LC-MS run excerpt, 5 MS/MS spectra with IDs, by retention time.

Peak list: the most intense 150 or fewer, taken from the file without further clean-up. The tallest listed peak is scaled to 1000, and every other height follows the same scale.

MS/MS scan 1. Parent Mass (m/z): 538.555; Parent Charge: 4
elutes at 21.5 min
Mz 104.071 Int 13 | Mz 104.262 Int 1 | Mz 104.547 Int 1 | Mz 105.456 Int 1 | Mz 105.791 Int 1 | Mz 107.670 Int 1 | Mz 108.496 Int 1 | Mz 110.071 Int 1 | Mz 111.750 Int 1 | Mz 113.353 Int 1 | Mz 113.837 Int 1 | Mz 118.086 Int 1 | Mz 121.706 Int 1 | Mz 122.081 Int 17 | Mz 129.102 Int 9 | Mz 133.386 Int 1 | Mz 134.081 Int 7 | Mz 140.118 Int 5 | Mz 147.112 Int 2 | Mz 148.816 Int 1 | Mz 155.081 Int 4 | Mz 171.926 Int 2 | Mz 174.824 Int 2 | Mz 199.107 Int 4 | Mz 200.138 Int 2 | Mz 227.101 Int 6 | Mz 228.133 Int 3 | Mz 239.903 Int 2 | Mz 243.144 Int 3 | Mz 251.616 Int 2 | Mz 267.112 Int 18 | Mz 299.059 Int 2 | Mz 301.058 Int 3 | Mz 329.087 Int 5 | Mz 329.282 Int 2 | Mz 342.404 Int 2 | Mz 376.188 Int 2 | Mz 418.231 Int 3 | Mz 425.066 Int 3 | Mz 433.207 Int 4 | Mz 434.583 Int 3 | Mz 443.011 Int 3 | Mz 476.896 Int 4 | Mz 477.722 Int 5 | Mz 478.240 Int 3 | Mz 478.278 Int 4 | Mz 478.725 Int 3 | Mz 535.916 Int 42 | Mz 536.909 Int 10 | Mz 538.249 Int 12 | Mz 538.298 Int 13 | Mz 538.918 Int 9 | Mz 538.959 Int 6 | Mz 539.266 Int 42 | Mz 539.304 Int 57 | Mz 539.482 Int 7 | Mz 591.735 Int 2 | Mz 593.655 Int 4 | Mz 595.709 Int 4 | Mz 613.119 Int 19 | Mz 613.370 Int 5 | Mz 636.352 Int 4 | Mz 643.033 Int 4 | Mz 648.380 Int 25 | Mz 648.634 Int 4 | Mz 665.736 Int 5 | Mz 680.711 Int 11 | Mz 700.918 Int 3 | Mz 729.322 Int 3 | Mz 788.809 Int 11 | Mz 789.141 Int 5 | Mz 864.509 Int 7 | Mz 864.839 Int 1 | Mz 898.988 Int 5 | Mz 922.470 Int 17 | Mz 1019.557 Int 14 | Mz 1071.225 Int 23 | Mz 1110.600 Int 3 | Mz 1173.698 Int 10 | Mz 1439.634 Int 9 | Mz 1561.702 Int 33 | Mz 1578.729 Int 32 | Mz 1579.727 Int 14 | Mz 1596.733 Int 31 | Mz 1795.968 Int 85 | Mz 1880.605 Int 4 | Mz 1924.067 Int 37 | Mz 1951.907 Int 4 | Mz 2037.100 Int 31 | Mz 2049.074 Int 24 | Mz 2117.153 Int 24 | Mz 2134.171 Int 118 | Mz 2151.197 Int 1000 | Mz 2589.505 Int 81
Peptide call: LNKHEENLKTKKQQRKE - 0.90
Formula: C91H159N31O29 | Explained intensity: 56%
Assigned peaks: [(2151.197, "prec"), (1795.968, "y14"), (1924.067, "y15"), (1019.557, "y16 2+"), (1173.698, "y9"), (433.207, "b7 2+"), (700.918, "y11 2+"), (228.133, "b2"), (376.188, "b6 2+"), (200.138, "a2"), (110.071, "Imm-H")]

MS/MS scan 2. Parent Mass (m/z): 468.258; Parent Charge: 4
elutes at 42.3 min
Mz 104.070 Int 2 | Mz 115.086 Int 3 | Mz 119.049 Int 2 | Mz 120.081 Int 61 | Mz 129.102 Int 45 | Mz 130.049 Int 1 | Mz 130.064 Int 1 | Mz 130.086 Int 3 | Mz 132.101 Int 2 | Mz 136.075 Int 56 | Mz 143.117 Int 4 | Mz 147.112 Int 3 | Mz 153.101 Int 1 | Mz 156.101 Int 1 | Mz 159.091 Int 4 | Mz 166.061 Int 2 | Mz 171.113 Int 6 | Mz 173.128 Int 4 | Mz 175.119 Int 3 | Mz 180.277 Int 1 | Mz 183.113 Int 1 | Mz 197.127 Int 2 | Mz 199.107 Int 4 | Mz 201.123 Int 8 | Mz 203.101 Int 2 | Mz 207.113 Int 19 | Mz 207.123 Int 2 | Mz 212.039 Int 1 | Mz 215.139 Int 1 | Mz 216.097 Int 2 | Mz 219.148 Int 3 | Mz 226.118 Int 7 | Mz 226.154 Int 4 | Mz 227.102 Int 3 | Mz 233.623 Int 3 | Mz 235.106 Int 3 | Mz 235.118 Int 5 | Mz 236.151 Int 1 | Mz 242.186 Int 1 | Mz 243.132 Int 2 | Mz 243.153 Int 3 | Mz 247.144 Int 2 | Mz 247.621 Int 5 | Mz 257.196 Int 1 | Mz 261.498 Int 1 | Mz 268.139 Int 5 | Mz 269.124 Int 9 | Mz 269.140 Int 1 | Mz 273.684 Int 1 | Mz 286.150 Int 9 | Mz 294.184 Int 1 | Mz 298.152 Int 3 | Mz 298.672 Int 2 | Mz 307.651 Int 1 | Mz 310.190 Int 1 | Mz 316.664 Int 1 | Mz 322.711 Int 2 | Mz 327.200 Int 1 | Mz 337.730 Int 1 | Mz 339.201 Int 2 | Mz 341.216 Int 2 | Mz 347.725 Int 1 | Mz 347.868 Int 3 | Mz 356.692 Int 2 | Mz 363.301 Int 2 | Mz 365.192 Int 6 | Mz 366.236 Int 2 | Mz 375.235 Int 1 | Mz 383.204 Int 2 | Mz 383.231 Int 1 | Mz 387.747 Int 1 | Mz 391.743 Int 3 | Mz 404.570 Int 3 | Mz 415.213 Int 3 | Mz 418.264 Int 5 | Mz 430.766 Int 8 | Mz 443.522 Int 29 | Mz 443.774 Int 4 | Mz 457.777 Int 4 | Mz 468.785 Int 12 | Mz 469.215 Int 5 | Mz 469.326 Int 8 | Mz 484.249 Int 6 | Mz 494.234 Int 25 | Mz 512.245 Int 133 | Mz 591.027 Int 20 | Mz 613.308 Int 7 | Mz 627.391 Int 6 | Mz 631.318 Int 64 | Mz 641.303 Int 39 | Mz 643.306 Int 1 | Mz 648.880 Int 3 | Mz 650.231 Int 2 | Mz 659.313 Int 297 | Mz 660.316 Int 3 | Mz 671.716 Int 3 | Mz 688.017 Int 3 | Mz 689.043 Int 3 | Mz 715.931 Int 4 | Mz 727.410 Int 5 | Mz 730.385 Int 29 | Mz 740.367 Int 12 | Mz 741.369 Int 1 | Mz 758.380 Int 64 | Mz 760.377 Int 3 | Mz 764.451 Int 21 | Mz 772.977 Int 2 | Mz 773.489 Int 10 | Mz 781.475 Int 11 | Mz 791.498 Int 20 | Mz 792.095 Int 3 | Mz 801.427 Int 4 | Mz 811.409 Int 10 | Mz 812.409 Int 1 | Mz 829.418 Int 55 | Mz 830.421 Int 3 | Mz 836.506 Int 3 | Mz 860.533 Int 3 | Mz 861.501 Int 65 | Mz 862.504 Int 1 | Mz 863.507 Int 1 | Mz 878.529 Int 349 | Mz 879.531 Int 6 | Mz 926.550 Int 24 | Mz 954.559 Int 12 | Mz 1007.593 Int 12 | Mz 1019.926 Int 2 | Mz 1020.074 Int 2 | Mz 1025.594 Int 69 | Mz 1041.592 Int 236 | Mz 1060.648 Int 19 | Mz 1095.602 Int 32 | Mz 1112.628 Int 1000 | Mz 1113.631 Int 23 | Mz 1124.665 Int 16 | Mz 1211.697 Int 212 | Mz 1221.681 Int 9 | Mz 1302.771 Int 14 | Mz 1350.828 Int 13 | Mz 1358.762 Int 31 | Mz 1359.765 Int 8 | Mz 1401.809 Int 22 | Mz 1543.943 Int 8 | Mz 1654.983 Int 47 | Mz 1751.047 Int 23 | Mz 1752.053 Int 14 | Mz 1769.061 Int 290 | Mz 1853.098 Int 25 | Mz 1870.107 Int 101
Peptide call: ERPEFVAYPHLRIRS - 0.90
Formula: C85H132N26O22 | Explained intensity: 74% | Organism: Bos taurus
Assigned peaks: [(1112.628, "y9"), (878.529, "y7"), (659.313, "b5"), (1041.592, "y8"), (1211.697, "y10"), (512.245, "b4"), (861.501, "y7-NH3"), (631.318, "a5"), (758.380, "b6"), (120.081, "Imm-F"), (136.075, "Imm-Y"), (829.418, "b7"), (641.303, "b5-H2O"), (1095.602, "y9-NH3"), (1358.762, "y11"), (730.385, "a6"), (494.234, "b4-H2O"), (1113.631, "y9 iso1"), (764.451, "y6-NH3"), (207.113, "internal-AY-CO"), (740.367, "b6-H2O"), (781.475, "y6"), (773.489, "internal-PHLRIR"), (811.409, "b7-H2O"), (269.124, "b2-NH3"), (286.150, "b2"), (1359.765, "y11 iso1"), (430.766, "y7-H2O 2+"), (484.249, "a4"), (365.192, "b3-H2O"), (171.113, "internal-VA"), (879.531, "y7 iso1"), (627.391, "y5-NH3"), (469.215, "internal-AYPH"), (268.139, "b2-H2O"), (247.621, "b4-H2O 2+"), (235.118, "internal-PH"), (143.117, "internal-VA-CO"), (801.427, "a7"), (219.148, "internal-FV-CO"), (235.106, "internal-AY"), (415.213, "b7 2+"), (660.316, "b5 iso1"), (404.570, "y10 3+"), (830.421, "b7 iso1"), (347.868, "y8 3+"), (227.102, "internal-PE"), (383.204, "b3"), (207.123, "internal-PH-CO"), (322.711, "y5 2+"), (247.144, "internal-FV"), (375.235, "y3"), (269.140, "b2-H2O iso1"), (741.369, "b6-H2O iso1"), (812.409, "b7-H2O iso1"), (862.504, "y7-NH3 iso1")]
Probable second peptide in the scan: TPQIKEISLWKKTGLK, charge 4, m/z 468.28; its peaks: y1 147.112, b2 199.107, y4 418.264, y7 860.533, y9 1060.648, y11 1302.771, y13 1543.943, y15 1769.061

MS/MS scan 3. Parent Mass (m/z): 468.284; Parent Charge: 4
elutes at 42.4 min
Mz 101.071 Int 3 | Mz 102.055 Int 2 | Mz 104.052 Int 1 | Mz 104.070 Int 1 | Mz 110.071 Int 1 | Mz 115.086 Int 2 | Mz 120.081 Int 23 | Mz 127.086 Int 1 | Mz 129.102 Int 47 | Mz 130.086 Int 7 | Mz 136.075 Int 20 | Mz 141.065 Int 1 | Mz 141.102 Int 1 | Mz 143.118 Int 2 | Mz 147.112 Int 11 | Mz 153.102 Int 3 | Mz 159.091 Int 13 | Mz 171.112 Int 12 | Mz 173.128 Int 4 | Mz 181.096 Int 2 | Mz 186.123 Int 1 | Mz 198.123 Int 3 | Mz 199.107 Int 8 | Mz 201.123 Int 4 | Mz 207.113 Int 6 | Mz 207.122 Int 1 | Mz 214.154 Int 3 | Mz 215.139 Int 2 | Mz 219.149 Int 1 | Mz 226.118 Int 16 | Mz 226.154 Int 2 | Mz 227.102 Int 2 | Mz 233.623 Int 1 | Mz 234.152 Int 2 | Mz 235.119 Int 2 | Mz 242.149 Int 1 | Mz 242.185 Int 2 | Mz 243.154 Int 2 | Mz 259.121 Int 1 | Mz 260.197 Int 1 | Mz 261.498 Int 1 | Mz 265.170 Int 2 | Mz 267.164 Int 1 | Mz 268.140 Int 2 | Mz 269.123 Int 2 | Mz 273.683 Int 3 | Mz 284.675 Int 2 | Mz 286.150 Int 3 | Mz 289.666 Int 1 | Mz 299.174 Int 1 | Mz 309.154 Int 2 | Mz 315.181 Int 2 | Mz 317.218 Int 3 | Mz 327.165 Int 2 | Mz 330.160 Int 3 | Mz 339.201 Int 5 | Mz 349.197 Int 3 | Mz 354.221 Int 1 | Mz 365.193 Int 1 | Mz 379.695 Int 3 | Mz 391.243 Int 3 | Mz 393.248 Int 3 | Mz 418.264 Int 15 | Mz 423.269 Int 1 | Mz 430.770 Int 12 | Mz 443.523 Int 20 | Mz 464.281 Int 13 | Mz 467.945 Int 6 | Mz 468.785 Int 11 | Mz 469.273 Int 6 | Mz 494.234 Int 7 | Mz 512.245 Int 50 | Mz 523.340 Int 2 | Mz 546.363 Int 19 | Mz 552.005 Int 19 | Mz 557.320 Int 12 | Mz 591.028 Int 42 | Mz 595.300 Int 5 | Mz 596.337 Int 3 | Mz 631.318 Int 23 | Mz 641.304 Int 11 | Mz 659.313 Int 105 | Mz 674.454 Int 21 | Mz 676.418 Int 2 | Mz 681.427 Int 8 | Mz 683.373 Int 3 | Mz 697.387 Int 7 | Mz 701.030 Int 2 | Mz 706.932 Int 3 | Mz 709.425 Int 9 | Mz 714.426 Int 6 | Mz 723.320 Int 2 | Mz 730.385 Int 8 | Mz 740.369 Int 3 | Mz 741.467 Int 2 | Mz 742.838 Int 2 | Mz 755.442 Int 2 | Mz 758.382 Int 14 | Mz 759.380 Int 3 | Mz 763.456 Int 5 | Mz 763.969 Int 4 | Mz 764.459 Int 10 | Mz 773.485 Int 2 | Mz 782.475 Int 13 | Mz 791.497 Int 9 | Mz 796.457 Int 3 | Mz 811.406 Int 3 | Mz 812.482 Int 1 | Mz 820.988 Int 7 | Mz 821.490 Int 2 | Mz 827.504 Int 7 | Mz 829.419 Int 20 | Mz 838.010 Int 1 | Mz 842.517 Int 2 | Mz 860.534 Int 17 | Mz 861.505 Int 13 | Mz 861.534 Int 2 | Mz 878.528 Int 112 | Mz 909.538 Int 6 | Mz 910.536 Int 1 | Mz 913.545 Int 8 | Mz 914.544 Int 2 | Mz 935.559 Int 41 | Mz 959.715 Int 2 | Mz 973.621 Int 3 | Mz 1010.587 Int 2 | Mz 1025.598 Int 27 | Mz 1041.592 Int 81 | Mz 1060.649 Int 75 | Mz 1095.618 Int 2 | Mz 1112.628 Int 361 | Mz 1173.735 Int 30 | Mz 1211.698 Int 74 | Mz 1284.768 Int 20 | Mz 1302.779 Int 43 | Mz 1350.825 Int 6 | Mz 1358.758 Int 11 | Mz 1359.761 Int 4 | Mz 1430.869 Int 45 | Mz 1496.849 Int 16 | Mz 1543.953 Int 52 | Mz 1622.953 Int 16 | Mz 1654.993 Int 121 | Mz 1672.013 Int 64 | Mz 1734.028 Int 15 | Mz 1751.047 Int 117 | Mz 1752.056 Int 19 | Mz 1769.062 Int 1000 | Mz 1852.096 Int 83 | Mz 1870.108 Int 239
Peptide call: TPQIKEISLWKKTGLK - 0.99
Formula: C87H148N22O23 | Explained intensity: 60% | Organism: Bos taurus
Assigned peaks: [(1769.062, "y15"), (1870.108, "prec"), (1654.993, "y14-NH3"), (1751.047, "y15-H2O"), (1060.649, "y9"), (1672.013, "y14"), (1543.953, "y13"), (129.102, "y1-H2O"), (1430.869, "y12"), (1302.779, "y11"), (935.559, "prec 2+"), (1173.735, "y10"), (674.454, "y6"), (1284.768, "y11-H2O"), (546.363, "y5"), (1752.056, "y15-H2O iso1"), (860.534, "y7"), (226.118, "internal-PQ"), (418.264, "y4"), (159.091, "Imm-W"), (430.770, "y7 2+"), (171.112, "a2"), (147.112, "y1"), (709.425, "internal-PQIKEI"), (199.107, "b2"), (130.086, "y1-NH3"), (827.504, "y14-H2O 2+"), (697.387, "b6"), (339.201, "internal-PQI"), (201.123, "y4-NH3 2+"), (763.969, "y13-NH3 2+"), (596.337, "internal-PQIKE"), (706.932, "y12-H2O 2+"), (349.197, "b6 2+"), (317.218, "y3"), (198.123, "internal-PQ-CO"), (214.154, "internal-QI-CO"), (101.071, "Imm-Q"), (973.621, "y8"), (273.683, "y5 2+"), (181.096, "b2-H2O"), (1010.587, "b9"), (315.181, "internal-WK"), (842.517, "y7-H2O"), (242.185, "y2-H2O"), (861.534, "y7 iso1"), (284.675, "b5 2+"), (327.165, "b3"), (309.154, "b3-H2O"), (102.055, "Imm-E"), (265.170, "y5-NH3 2+"), (299.174, "a3"), (260.197, "y2"), (242.149, "internal-QI"), (354.221, "y9 3+")]
Probable second peptide in the scan: ERPEFVAYPHLRIRS, charge 4, m/z 468.26; its peaks: b2 286.150, b4 512.245, b5 659.313, b6 758.382, b7 829.419, y7 878.528, y8 1041.592, y9 1112.628, y10 1211.698, y11 1358.758

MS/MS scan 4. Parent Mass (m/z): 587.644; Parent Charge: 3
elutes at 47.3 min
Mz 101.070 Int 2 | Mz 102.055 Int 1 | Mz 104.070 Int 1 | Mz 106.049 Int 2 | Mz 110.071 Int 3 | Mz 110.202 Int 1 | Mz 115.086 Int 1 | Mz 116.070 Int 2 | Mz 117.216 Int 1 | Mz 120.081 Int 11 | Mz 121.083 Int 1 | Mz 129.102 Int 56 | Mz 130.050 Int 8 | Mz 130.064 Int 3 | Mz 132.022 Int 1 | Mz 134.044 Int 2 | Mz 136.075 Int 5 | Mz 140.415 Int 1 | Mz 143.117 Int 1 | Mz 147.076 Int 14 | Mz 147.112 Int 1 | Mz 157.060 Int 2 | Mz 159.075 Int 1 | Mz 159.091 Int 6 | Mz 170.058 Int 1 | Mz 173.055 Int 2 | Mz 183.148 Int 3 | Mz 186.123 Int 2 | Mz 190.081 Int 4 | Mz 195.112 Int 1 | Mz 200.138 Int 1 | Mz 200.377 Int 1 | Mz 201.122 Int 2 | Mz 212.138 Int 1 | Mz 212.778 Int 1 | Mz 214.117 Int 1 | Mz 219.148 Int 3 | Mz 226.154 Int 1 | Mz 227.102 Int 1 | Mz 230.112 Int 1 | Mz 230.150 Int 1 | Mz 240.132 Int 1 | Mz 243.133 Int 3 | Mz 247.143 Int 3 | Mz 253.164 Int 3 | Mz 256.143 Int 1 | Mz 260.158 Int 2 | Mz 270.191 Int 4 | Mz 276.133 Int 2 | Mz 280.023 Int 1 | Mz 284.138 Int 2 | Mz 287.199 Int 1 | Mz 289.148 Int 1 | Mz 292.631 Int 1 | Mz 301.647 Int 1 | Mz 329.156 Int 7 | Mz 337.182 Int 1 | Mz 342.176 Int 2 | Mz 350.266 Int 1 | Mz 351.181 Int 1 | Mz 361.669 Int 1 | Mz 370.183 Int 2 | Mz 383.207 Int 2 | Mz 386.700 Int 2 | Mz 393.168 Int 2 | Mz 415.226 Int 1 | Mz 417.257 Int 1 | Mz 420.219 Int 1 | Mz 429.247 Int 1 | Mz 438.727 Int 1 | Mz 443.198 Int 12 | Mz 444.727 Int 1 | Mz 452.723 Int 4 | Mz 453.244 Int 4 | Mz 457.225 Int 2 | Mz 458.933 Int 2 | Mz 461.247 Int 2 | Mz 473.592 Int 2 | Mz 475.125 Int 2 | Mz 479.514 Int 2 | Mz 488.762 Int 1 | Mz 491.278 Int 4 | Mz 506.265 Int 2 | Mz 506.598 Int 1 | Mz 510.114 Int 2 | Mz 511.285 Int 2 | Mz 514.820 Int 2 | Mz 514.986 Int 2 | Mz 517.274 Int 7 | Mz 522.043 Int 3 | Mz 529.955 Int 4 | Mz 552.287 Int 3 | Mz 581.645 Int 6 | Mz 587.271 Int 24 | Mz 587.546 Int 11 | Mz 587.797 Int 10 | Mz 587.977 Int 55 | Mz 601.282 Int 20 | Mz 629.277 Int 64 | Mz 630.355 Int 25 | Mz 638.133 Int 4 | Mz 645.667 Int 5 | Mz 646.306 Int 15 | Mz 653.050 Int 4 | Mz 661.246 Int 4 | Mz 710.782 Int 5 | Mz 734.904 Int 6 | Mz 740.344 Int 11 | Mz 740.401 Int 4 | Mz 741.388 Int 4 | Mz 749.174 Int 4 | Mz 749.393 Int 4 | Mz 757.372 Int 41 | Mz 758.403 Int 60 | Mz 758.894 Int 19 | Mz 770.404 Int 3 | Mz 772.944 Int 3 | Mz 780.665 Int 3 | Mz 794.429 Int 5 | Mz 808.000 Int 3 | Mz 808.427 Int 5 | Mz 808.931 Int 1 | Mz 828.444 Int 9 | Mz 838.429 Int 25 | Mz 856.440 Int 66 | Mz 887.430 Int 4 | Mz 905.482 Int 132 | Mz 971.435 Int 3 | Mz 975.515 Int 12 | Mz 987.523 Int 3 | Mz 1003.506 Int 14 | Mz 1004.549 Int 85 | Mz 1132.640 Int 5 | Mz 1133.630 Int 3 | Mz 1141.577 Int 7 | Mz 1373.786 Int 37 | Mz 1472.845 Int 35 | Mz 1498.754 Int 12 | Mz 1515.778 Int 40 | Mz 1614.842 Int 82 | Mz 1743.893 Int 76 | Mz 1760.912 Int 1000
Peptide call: RGDNWKVFQLRDVQ - 0.99
Formula: C78H121N25O22 | Explained intensity: 74%
Assigned peaks: [(1760.912, "prec"), (905.482, "y7"), (1004.549, "y8"), (1614.842, "b13"), (856.440, "b7"), (629.277, "b5"), (757.372, "b6"), (1515.778, "b12"), (838.429, "b7-H2O"), (630.355, "y5"), (601.282, "a5"), (1003.506, "b8"), (147.076, "y1"), (443.198, "b4"), (975.515, "a8"), (1498.754, "b12-NH3"), (120.081, "Imm-F"), (740.344, "b6-NH3"), (828.444, "a7"), (130.050, "y1-NH3"), (329.156, "b3"), (517.274, "y4"), (581.645, "prec-H2O 3+"), (159.091, "Imm-W"), (1132.640, "y9"), (453.244, "y7 2+"), (741.388, "y6-NH3"), (740.401, "y6-H2O"), (749.393, "b12-H2O 2+"), (987.523, "y8-NH3"), (101.070, "Imm-Q"), (370.183, "b6-H2O 2+"), (121.083, "Imm-F iso1"), (444.727, "y7-NH3 2+")]

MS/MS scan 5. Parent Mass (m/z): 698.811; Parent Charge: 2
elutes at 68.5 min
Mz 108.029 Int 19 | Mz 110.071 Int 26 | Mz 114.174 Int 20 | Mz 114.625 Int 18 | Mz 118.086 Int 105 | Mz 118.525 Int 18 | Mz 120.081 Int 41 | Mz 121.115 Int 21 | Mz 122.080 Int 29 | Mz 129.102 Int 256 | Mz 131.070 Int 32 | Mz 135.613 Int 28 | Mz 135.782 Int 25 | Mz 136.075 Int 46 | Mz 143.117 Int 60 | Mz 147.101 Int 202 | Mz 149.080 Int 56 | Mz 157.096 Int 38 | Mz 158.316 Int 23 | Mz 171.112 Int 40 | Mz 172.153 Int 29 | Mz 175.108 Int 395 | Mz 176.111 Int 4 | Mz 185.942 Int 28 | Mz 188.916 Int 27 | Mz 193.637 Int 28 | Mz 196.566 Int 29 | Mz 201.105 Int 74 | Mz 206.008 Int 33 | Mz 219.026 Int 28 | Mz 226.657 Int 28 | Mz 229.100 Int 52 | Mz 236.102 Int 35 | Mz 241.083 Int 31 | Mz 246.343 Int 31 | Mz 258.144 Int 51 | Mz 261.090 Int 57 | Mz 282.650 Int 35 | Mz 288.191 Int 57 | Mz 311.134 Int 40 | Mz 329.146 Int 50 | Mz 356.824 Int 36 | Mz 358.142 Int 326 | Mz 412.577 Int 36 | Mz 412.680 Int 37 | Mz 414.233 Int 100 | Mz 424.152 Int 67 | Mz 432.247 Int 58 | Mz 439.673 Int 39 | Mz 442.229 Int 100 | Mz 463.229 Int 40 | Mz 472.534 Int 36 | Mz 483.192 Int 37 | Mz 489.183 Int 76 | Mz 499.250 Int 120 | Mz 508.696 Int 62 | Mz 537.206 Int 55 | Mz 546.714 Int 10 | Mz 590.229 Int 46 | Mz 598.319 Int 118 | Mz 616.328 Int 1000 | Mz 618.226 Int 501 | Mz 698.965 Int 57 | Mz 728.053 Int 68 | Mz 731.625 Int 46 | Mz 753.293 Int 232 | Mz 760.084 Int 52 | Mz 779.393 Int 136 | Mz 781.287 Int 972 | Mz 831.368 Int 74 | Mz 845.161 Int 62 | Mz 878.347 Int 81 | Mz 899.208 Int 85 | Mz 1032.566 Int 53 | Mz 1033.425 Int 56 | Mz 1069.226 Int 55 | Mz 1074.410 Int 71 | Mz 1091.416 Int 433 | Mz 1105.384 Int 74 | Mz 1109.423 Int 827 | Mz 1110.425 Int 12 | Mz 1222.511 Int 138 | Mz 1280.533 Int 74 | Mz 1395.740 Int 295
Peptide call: PMEMEYPSSGLGV - 0.99
Formula: C60H93N13O21S2 | Explained intensity: 70%
Assigned peaks: [(616.328, "y7"), (781.287, "b6"), (1109.423, "b10"), (618.226, "b5"), (1091.416, "b10-H2O"), (175.108, "y2"), (358.142, "b3"), (753.293, "a6"), (1222.511, "b11"), (779.393, "y8"), (499.250, "internal-PSSGLG"), (598.319, "y7-H2O"), (118.086, "y1"), (414.233, "y5-H2O"), (442.229, "internal-PSSGL"), (878.347, "b7"), (489.183, "b4"), (201.105, "a2"), (424.152, "internal-MEY"), (143.117, "internal-GL-CO"), (432.247, "y5"), (288.191, "y3"), (261.090, "internal-ME"), (229.100, "b2"), (258.144, "internal-SGL"), (329.146, "internal-PSSG"), (136.075, "Imm-Y"), (590.229, "a5"), (171.112, "internal-GL"), (157.096, "y2-H2O"), (1110.425, "b10 iso1"), (176.111, "y2 iso1")]

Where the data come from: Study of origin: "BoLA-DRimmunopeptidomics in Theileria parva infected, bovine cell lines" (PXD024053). Material from Bos taurus was analysed. Immunopeptidomics of Theileria parva-infected bovine lymphocyte cell lines with defined BoLA genotypes, to identify parasite peptides presented by BoLA-I and BoLA-DR as candidate T-cell antigens. These runs hold BoLA-DR (ILA-21) eluted peptides from individual cell lines, split into pooled odd and even HPLC fractions. Cell lysis, BoLA-I depletion then BoLA-DR immunoaffinity capture (ILA-21), acid elution, RP-HPLC fractionation with odd/even pooling; nanoLC-MS/MS on PepMap C18, HCD top20 on Orbitrap Fusion Lumos or Q Exactive HF-X. There was no protease digestion in this experiment.